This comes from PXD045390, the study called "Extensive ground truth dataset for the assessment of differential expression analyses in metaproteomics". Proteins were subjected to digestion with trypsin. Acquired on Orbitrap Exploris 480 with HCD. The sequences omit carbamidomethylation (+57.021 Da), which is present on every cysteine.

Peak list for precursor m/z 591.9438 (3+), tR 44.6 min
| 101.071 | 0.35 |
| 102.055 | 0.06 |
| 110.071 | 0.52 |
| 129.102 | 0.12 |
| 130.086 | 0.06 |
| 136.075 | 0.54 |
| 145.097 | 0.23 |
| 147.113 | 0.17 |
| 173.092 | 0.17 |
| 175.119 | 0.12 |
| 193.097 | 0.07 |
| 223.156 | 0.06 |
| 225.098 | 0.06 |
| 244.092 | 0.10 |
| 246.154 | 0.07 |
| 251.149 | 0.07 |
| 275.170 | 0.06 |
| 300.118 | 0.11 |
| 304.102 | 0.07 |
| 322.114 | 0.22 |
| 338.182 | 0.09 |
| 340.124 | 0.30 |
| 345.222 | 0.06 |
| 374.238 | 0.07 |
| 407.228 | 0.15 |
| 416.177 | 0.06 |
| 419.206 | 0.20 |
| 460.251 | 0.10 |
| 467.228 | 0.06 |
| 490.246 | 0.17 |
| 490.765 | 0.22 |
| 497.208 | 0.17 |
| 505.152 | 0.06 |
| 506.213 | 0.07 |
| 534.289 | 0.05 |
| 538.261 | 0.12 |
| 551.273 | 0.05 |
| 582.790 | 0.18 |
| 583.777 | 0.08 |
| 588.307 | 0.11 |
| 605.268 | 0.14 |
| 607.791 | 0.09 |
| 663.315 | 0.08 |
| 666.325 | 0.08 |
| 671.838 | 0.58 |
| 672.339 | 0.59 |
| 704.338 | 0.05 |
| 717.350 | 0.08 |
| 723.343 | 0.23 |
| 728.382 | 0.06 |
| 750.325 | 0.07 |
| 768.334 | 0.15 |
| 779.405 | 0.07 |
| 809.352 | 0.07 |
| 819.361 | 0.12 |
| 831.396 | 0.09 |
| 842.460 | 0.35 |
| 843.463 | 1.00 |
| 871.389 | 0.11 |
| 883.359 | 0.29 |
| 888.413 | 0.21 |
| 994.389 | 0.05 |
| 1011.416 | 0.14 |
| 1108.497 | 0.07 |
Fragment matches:
m/z 101.071: Imm-Q
m/z 102.055: Imm-E
m/z 110.071: Imm-H
m/z 136.075: Imm-Y
m/z 175.119: y1
m/z 223.156: a2
m/z 246.154: y2
m/z 251.149: b2
m/z 338.182: a3
m/z 345.222: y3
m/z 460.251: y4
m/z 467.228: b4
m/z 538.261: b5
m/z 588.307: y5
m/z 666.325: b6
m/z 717.350: y6
m/z 723.343: b7
m/z 831.396: y7
m/z 871.389: y8-NH3
m/z 888.413: y8
m/z 1108.497: y10
Leading candidate: HIDTAQGYGNEQDVAR
Chance of being right: 0.99
Elemental formula: C73H112N24O28
Monoisotopic mass: 1772.8078 Da
Error: +1.0 ppm
Cleavages seen: 13 of 15
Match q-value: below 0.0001
Measured neutral mass: 1772.810 Da
Looks chimeric with: TAQDYDAPM(+15.99)R/2 at m/z 592.26, with b2 173.092, b4 416.177, y3 419.206, y4 490.246, y5 605.268, y6 768.334, y7 883.359, y8 1011.416